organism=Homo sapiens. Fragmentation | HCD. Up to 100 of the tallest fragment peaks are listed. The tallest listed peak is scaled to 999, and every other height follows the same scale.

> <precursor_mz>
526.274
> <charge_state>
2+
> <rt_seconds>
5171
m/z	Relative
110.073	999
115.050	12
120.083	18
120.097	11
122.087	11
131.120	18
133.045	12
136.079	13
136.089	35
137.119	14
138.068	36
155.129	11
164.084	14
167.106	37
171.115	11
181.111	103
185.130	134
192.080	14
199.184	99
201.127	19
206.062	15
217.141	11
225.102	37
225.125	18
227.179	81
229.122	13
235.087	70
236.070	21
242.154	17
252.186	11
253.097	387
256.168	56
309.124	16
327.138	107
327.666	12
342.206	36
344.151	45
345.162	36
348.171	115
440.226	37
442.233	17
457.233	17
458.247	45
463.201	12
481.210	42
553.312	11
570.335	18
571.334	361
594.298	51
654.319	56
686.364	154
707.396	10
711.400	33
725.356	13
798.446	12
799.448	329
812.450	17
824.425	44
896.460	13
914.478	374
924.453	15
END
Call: HDLDILQPT
Match confidence: 65%
Other possibilities: -
Interpreted peaks: immonium H 110.073; b_2 253.097; y_8 914.478; y_5 571.334; y_7 799.448; y_6 686.364; b_3-H2O 348.171; b_2-H2O 235.087; b_5 594.298; b_4 481.210; a_2 225.102; y_8-H2O 896.460; b_4-H2O 463.201